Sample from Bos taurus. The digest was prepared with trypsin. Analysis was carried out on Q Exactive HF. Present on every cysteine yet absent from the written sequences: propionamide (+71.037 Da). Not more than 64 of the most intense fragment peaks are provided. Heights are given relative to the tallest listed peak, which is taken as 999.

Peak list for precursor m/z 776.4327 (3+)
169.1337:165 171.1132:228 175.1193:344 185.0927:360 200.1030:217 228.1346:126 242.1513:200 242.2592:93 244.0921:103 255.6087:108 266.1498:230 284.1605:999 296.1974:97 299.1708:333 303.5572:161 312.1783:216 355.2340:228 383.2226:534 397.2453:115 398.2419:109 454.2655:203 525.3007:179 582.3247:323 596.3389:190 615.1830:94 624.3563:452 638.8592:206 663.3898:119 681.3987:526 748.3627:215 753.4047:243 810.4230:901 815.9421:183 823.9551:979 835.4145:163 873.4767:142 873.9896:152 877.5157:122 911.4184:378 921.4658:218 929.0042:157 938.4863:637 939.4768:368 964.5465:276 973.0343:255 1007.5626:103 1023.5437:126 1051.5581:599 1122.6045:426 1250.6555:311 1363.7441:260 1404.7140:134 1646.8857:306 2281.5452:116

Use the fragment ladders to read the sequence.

At charge 3+, a precursor m/z of 776.4327 gives a neutral mass of 2326.276 Da.

The y ions, taken from the C-terminus, build up from water plus a proton (19.018):
y1 175.1193: +156.1015 = R
y2 312.1783: +137.0590 = H
y? 624.3563: +312.1780 = a gap, not read here
y? 753.4047: +129.0484 = E
y? 810.4230: +57.0183 = G
y? 938.4863: +128.0633 = Q
y? 1051.5581: +113.0718 = L/I
y? 1122.6045: +71.0464 = A
y? 1250.6555: +128.0510 = Q
y? 1363.7441: +113.0886 = L/I
y? 1646.8857: +283.1416 = a mass that would fit P + W
From the last y ion to the intact peptide (MH+): 680.40 = a gap, not read here

b ladder, read from the N-terminal end, beginning with a proton (1.007):
b2 185.0927: +184.0854 = a mass that would fit P + S
b3 284.1605: +99.0678 = V
b4 383.2226: +99.0621 = V
b5 454.2655: +71.0429 = A
b6 582.3247: +128.0592 = Q
b7 681.3987: +99.0740 = V
b? 964.5465: +283.1478 = a mass that would fit P + W

The steps fix <gap 184.0854>VVAQV<gap 283.1478>LQALQGE<gap 312.1780>HR, where a mass stands for residues that they leave open. I and L are not distinguished.

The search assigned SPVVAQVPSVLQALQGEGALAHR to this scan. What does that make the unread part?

Gap 184.0854 -> SP (184.085)
Gap 283.1478 -> PSV (283.153)
Gap 312.1780 -> GALA (312.180)
Total: 2326.276 Da calculated, 2326.276 Da from the precursor.

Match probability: 99%
Fragment assignments:
m/z 175.1193: y1
m/z 312.1783: y2
m/z 624.3563: y6
m/z 753.4047: y7
m/z 810.4230: y8
m/z 938.4863: y9
m/z 1051.5581: y10
m/z 1122.6045: y11
m/z 1250.6555: y12
m/z 1363.7441: y13
m/z 1646.8857: y16
m/z 823.9551: y16++
m/z 873.4767: y17++
m/z 973.0343: y19++
m/z 185.0927: b2
m/z 284.1605: b3
m/z 383.2226: b4
m/z 454.2655: b5
m/z 582.3247: b6
m/z 681.3987: b7
m/z 964.5465: b10
m/z 921.4658: y9-NH3
m/z 929.0042: y18-NH3++
m/z 266.1498: b3-H2O
m/z 663.3898: b7-H2O
m/z 355.2340: a4
m/z 171.1132: int VA
m/z 200.1030: int AQ
m/z 228.1346: int QV
m/z 242.1513: int LQ
m/z 244.0921: int GEG
m/z 296.1974: int PVV
m/z 299.1708: int VAQ
m/z 397.2453: int PSVL
m/z 398.2419: int VVAQ
m/z 525.3007: int PSVLQ
m/z 596.3389: int PSVLQA